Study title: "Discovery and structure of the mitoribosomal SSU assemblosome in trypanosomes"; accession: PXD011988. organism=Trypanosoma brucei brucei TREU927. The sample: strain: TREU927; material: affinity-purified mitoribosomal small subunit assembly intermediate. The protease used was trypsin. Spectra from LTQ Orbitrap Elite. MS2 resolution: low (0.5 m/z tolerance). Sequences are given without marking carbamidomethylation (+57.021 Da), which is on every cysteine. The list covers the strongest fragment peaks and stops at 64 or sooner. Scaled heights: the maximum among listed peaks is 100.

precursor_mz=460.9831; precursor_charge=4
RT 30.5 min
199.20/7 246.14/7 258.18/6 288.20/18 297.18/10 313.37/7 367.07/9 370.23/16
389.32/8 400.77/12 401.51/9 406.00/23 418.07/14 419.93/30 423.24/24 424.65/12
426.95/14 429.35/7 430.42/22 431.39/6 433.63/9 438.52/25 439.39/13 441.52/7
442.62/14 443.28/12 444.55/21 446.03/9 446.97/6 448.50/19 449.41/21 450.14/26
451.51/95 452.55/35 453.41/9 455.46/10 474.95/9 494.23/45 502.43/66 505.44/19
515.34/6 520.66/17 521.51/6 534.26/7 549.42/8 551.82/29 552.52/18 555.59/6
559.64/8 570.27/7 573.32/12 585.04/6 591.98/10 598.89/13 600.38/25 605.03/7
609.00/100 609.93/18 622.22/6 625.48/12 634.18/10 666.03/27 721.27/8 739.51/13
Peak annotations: y2 +LR 288.20 | y4 +NI 515.34 | y4(2+) 258.18 | y8(2+) 502.43 | y9(2+) +V 551.82 | y10(2+) +N 609.00 | b4 423.24 | b5 +A 494.23 | b6(2+) +M 313.37 | b7(2+) +N 370.23 | b8(2+) +V 419.93 | b7-H2O or b13(2+) 721.27
Proposed peptides:
1) HEGVAMNVSHYTNILR (prob. 0.99)
Molecular formula: C79H125N25O24S; Monoisotopic mass: 1839.9050 Da; Share of listed intensity explained: 32%; Backbone bonds with an ion: 7 of 15; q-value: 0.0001; Protein match: Pentacotripeptide-repeat region of PRORP domain-containing protein (Tb08.11J15.790, Q57YK5); Species: Trypanosoma brucei; Observed mass: 1839.903 Da